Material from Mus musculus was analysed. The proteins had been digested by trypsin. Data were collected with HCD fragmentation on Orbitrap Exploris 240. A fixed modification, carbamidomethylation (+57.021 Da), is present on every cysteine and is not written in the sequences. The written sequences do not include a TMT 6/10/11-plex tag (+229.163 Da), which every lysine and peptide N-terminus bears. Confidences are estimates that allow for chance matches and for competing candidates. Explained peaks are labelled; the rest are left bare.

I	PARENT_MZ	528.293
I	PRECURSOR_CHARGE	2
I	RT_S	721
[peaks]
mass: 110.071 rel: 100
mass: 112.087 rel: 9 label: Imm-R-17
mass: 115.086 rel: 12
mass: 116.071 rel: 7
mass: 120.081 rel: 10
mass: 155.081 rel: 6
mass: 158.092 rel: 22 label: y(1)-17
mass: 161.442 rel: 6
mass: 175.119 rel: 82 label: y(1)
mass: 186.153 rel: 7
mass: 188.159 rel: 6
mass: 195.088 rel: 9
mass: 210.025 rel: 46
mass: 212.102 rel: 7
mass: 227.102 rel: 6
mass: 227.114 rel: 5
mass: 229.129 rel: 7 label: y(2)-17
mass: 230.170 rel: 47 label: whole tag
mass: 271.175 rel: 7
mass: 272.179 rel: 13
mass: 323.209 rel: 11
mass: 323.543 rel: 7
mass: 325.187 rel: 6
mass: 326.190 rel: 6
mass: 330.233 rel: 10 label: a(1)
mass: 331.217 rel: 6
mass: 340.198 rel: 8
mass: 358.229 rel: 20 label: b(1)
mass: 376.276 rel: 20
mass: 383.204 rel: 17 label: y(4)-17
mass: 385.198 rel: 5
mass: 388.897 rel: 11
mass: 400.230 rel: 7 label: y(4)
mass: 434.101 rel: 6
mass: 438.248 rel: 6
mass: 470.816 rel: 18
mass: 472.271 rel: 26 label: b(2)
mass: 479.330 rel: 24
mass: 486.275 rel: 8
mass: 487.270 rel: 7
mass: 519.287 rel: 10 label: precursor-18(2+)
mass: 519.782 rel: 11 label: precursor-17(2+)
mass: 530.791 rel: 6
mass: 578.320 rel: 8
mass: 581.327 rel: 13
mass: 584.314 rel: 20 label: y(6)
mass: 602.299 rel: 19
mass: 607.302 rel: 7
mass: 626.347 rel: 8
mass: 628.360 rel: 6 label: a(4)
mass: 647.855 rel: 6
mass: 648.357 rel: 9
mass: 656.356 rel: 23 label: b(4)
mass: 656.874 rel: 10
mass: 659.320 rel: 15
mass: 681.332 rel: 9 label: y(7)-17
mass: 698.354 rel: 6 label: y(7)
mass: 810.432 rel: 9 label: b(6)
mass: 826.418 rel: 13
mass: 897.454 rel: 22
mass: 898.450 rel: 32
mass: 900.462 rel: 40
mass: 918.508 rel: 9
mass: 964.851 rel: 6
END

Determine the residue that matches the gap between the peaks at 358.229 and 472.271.
Observed 114.042, residue mass 114.043, matched to asparagine (N).

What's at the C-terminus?
Arginine, R.

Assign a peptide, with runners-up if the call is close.
QNPSPGAR
Chance of being right: 99%

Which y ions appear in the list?
y1, y4, y6 and y7.

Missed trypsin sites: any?
None were missed.